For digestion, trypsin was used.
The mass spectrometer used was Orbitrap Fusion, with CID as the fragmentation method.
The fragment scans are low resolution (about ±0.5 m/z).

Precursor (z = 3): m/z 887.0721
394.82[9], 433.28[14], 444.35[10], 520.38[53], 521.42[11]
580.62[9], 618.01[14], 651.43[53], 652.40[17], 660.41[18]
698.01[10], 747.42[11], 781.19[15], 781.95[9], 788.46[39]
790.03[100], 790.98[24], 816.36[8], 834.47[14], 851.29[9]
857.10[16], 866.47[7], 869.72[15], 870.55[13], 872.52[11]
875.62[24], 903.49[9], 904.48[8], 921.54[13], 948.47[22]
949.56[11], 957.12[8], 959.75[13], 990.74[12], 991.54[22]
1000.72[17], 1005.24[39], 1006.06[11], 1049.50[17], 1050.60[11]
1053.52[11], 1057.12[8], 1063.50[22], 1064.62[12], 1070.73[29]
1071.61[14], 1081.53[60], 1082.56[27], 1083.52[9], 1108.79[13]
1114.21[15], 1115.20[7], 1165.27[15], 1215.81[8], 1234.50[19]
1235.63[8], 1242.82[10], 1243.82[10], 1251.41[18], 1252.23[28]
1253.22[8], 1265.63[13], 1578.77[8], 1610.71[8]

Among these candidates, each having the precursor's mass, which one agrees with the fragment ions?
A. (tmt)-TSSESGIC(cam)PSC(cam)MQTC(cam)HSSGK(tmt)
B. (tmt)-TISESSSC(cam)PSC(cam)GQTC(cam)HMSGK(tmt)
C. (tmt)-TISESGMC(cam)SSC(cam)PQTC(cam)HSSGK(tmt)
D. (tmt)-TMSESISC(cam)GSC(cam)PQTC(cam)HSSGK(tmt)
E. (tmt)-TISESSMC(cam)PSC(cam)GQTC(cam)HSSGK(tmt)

B, (tmt)-TISESSSC(cam)PSC(cam)GQTC(cam)HMSGK(tmt).

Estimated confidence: firm, 99%
Ion assignments: y5^2 at 394.82, y2 at 433.28, b2 at 444.35, y3 at 520.38, y3 isotope at 521.42, y9^2 at 618.01, y4 at 651.43, y4 isotope at 652.40, b4 at 660.41, y10^2 at 698.01, b5 at 747.42, y5 at 788.46, y12^2 at 790.03, b6-H2O at 816.36, b6 at 834.47, b7-H2O at 903.49, b7 at 921.54, y6 at 948.47, y6 isotope at 949.56, y15^2 at 957.12, y16-H2O^2 at 991.54, y16^2 at 1000.72, b16^2 at 1005.24, y7 at 1049.50, y7 isotope at 1050.60, a8 at 1053.52, b8-H2O at 1063.50, b8-H2O isotope at 1064.62, b17^2 at 1070.73, b8 at 1081.53, b8 isotope at 1082.56, y18^2 at 1108.79, b18^2 at 1114.21, y19^2 at 1165.27, y9 at 1234.50, y9 isotope at 1235.63, b10 at 1265.63, y12 at 1578.77, b13 at 1610.71